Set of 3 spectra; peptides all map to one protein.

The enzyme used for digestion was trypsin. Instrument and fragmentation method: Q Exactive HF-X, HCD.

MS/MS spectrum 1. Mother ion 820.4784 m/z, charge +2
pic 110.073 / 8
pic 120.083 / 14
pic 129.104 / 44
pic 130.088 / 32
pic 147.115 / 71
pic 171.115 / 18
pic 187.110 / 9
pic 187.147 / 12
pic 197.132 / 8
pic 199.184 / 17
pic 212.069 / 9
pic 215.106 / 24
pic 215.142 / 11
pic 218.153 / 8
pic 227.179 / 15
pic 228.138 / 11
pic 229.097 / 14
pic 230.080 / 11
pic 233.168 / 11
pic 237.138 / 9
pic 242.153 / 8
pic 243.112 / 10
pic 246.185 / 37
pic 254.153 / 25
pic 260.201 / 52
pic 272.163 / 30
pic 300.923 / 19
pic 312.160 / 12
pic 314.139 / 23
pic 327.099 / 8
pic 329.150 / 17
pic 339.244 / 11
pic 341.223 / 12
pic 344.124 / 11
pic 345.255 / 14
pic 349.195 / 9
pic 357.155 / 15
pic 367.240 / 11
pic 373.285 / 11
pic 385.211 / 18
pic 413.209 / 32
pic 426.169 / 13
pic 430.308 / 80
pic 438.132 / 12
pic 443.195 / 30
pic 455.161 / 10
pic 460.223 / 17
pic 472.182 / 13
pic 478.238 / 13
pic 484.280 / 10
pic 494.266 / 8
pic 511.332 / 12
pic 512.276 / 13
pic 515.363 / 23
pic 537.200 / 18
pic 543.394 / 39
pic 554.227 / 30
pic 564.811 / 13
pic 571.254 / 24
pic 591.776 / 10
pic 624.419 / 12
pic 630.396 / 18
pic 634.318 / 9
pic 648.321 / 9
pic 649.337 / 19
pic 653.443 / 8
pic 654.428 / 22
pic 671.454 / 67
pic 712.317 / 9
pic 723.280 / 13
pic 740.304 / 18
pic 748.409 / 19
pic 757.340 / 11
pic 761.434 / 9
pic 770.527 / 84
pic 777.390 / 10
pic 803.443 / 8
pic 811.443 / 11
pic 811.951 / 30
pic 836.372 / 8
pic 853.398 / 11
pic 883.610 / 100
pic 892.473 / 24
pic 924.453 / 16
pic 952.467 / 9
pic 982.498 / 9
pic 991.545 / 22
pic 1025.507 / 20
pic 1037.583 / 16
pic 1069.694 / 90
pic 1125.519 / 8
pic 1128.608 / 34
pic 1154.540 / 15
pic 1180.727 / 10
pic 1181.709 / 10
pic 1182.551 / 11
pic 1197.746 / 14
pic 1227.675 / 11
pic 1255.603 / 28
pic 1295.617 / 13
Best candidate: VDNNQWLVQIGILK (90%)
Fragment annotation: 147.115 = y(1) +K; 260.201 = y(2) +L; 373.285 = y(3) +I; 430.308 = y(4) +G; 543.394 = y(5) +I; 671.454 = y(6) +Q; 770.527 = y(7) +V; 883.610 = y(8) +L; 1069.694 = y(9) +W; 1197.746 = y(10) +Q; 215.106 = b(2) +VD; 329.150 = b(3) +N; 443.195 = b(4) +N; 571.254 = b(5) +Q; 757.340 = b(6) +W; 129.104 = y(1)-H2O; 130.088 = y(1)-NH3; 654.428 = y(6)-NH3; 1180.727 = y(10)-NH3; 426.169 = b(4)-NH3; 554.227 = b(5)-NH3; 740.304 = b(6)-NH3; 853.398 = b(7)-NH3; 952.467 = b(8)-NH3; 187.110 = a(2); 171.115 = int. IG; 199.184 = int. IL-CO; 227.179 = int. IL; 228.138 = int. VQ; 229.097 = int. NN; 230.080 = int. DN; 242.153 = int. QI; 243.112 = int. NQ; 341.223 = int. LVQ; 344.124 = int. DNN; 357.155 = int. NNQ; 472.182 = int. DNNQ

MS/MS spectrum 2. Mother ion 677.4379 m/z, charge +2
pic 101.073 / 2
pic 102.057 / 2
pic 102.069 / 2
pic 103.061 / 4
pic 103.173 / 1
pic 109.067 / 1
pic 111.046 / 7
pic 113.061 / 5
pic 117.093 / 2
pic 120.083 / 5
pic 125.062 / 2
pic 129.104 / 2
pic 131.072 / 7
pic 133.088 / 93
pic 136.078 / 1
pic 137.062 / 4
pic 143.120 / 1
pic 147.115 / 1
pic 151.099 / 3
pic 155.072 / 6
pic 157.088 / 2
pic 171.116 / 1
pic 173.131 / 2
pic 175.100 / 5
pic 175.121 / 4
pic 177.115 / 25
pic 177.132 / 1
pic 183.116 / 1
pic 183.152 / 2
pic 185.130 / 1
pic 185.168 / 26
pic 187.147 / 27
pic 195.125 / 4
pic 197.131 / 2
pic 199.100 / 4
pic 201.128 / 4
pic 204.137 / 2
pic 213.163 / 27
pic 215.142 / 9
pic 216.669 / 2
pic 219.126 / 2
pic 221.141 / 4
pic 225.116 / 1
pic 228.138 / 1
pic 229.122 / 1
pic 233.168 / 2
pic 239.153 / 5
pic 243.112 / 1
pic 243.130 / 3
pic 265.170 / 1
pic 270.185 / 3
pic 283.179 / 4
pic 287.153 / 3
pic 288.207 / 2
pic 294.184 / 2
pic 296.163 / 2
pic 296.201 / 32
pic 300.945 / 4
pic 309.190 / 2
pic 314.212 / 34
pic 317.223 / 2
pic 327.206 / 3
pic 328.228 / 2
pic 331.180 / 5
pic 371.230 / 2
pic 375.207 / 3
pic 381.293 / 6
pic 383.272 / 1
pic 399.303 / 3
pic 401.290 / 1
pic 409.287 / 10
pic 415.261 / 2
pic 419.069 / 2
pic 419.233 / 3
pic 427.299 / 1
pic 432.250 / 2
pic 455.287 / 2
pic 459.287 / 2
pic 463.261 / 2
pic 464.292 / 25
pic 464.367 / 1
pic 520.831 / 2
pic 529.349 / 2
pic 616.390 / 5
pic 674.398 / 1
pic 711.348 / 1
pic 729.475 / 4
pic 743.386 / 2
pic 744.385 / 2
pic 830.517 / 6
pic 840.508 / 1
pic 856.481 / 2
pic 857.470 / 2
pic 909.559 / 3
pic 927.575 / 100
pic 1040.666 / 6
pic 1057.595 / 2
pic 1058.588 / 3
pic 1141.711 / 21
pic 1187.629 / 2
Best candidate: LVTLPTLSQLIR (99%)
Fragment annotation: 175.121 = y(1) +R; 288.207 = y(2) +I; 401.290 = y(3) +L; 529.349 = y(4) +Q; 616.390 = y(5) +S; 729.475 = y(6) +L; 830.517 = y(7) +T; 927.575 = y(8) +P; 464.292 = y(8)^2; 1040.666 = y(9) +L; 520.831 = y(9)^2; 1141.711 = y(10) +T; 213.163 = b(2) +LV; 314.212 = b(3) +T; 427.299 = b(4) +L; 909.559 = y(8)-H2O; 455.287 = y(8)-H2O^2; 296.201 = b(3)-H2O; 409.287 = b(4)-H2O; 185.168 = a(2); 399.303 = a(4); 173.131 = int. VT-CO; 183.116 = int. VT-H2O; 187.147 = int. TL-CO; 197.131 = int. TL-H2O; 201.128 = int. VT; 215.142 = int. TL; 101.073 = Q immonium

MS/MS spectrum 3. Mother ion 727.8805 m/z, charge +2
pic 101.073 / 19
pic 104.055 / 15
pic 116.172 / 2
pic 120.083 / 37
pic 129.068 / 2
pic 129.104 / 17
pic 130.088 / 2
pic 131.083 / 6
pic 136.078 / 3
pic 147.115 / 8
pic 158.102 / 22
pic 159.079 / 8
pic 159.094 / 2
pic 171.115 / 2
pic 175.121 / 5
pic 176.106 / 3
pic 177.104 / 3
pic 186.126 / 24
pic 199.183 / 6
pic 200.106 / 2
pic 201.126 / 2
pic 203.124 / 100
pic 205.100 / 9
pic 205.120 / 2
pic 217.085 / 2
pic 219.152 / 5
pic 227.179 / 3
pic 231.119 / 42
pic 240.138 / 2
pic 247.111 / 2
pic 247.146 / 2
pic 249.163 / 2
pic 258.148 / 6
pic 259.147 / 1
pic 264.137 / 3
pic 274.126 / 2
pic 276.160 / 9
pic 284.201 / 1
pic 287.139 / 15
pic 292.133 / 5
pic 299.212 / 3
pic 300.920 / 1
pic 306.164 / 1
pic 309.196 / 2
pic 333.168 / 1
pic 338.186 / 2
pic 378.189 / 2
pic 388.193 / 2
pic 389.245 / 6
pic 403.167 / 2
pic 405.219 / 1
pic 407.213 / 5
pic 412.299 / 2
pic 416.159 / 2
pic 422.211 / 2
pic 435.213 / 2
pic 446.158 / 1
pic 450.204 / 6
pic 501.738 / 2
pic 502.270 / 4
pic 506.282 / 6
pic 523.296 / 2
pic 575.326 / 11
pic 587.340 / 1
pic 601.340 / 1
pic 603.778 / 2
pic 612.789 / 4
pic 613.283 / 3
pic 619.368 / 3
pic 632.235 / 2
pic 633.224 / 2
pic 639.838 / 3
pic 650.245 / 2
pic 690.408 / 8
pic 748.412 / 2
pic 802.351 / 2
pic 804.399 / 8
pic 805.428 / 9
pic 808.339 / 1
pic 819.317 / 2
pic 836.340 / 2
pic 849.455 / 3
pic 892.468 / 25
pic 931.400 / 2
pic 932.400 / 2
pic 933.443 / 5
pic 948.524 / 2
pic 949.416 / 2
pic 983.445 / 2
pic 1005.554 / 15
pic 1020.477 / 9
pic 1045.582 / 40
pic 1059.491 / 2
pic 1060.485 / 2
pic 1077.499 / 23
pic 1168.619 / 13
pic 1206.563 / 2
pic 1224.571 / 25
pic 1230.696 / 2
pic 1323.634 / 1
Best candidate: SAQYLSDAIVTMR (99%)
Fragment annotation: 175.121 = y(1) +R; 306.164 = y(2) +M; 407.213 = y(3) +T; 506.282 = y(4) +V; 619.368 = y(5) +I; 690.408 = y(6) +A; 805.428 = y(7) +D; 892.468 = y(8) +S; 1005.554 = y(9) +L; 1168.619 = y(10) +Y; 159.079 = b(2) +SA; 287.139 = b(3) +Q; 450.204 = b(4) +Y; 639.838 = y(11)-H2O^2; 131.083 = a(2); 259.147 = a(3); 422.211 = a(4); 284.201 = int. AIV; 405.219 = int. QYL; 101.073 = Q immonium; 104.055 = M immonium; 136.078 = Y immonium
Another precursor seems to contribute: MVFGSENDWIEK/2 at m/z 727.85, with 147.115 = y(1); 231.119 = b(2); 276.160 = y(2); 378.189 = b(3); 389.245 = y(3); 435.213 = b(4); 575.326 = y(4); 804.399 = y(6); 933.443 = y(7); 1020.477 = y(8); 1077.499 = y(9); 1224.571 = y(10); 1323.634 = y(11)

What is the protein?
Endonuclease MutS2 (mutS2, A0AAW8RDT4, Carnobacterium divergens).

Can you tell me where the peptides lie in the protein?
LVTLPTLSQLIR (126-137), SAQYLSDAIVTMR (180-192), VDNNQWLVQIGILK (663-676).

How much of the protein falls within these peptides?
Covered residues: 39/788 (5%).